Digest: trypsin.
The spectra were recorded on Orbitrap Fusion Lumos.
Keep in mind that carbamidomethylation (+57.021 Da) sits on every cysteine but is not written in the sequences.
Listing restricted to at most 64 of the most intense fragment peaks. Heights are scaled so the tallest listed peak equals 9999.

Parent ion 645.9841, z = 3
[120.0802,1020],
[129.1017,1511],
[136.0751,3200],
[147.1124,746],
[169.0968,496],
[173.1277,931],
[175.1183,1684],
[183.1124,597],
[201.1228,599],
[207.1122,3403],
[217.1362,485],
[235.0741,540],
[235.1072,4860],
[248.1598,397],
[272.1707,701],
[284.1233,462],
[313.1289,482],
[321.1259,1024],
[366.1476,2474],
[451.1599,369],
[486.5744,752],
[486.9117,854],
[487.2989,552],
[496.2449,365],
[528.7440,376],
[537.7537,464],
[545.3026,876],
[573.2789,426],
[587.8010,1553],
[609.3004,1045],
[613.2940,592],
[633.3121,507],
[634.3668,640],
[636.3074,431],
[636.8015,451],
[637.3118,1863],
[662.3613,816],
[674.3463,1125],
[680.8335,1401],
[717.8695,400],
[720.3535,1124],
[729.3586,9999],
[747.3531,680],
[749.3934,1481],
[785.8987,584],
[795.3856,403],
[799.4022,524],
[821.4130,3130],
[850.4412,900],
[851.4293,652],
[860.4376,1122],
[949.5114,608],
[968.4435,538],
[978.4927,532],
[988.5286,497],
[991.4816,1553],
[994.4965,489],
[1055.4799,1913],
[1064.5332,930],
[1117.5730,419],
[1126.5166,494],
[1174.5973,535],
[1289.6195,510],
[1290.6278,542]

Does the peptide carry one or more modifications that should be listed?
No modifications to list.

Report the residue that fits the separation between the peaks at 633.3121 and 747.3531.
The step is 114.0410; asparagine (N) has residue mass 114.0429 and matches it.

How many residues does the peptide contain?
17 amino acid residues.

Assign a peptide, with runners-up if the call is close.
AYMIPADGEKLNYSAHR
Chance of being right: 0.99

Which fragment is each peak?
{"729.36": "y13^2", "235.11": "b2", "207.11": "a2", "136.08": "imm Y", "366.15": "b3", "175.12": "y1", "587.80": "y10^2", "680.83": "y12^2", "720.35": "y13-18^2", "860.44": "y7", "747.35": "y6", "851.43": "y15^2", "785.90": "y14^2", "1290.63": "y11 13C", "1174.60": "y10", "1289.62": "y11", "633.31": "y5", "988.53": "y8", "169.10": "internal-PA", "284.12": "internal-PAD", "636.80": "y11-17^2", "636.31": "y11-18^2", "1117.57": "y9"}

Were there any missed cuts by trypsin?
1 (after K10).

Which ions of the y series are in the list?
y1, y5, y6, y7, y8, y9, y10, y11, y12, y13, y14 and y15.